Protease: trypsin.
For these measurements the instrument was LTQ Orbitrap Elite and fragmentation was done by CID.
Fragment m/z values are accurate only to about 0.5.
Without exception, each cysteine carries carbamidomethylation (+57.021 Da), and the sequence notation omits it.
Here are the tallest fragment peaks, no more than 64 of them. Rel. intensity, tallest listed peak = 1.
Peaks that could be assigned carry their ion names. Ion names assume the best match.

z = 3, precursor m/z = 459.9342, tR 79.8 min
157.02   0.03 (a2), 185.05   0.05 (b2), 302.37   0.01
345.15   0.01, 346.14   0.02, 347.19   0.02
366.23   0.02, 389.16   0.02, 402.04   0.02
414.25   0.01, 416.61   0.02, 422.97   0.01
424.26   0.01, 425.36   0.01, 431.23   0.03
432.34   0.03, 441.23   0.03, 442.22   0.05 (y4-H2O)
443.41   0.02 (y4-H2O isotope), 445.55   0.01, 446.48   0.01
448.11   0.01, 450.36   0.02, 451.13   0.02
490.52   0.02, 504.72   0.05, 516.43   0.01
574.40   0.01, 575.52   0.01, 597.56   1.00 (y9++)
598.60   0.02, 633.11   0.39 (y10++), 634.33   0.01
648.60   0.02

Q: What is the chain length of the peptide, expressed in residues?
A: Length: 11 residues.

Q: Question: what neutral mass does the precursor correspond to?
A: 1376.781 Da, where the mass equals 3 times (m/z − 1.00728).

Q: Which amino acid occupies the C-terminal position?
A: K (lysine).

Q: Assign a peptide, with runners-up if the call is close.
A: IAWYLRDLISK
Conf.: confident, 99%
Other contenders: none

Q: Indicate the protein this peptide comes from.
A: Delta(3,5)-Delta(2,4)-dienoyl-CoA isomerase, mitochondrial (Ech1, O35459), residues 137 to 147.